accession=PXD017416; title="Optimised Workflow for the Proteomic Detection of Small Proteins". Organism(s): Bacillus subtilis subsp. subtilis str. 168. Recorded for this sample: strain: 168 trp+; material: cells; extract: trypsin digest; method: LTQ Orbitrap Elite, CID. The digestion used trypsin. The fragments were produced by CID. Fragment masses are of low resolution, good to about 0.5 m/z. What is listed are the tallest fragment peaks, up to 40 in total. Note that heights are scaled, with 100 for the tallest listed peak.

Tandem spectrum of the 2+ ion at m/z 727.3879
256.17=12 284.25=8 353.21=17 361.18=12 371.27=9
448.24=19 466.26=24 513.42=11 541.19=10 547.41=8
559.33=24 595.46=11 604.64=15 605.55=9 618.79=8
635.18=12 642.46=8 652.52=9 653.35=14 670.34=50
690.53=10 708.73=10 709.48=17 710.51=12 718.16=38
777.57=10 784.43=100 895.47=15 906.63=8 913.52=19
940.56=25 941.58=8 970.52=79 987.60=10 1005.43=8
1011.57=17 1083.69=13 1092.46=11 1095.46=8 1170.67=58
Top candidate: (+57.02)-LISIGEPQPDATR [likely, 70%]
Measured neutral mass: 1452.761 Da
Explained peaks:
256.17=12[a2] 284.25=8[b2] 353.21=17[b3-H2O] 361.18=12[none] 371.27=9[b3]
448.24=19[none] 466.26=24[b4-H2O] 513.42=11[a5] 541.19=10[none] 547.41=8[none]
559.33=24[y5] 595.46=11[none] 604.64=15[none] 605.55=9[none] 618.79=8[none]
635.18=12[none] 642.46=8[none] 652.52=9[none] 653.35=14[none] 670.34=50[b6]
690.53=10[none] 708.73=10[none] 709.48=17[none] 710.51=12[none] 718.16=38[parent-H2O++]
777.57=10[none] 784.43=100[y7] 895.47=15[b8 or y8-H2O] 906.63=8[none] 913.52=19[y8]
940.56=25[none] 941.58=8[none] 970.52=79[y9] 987.60=10[none] 1005.43=8[none]
1011.57=17[none] 1083.69=13[y10] 1092.46=11[none] 1095.46=8[none] 1170.67=58[y11]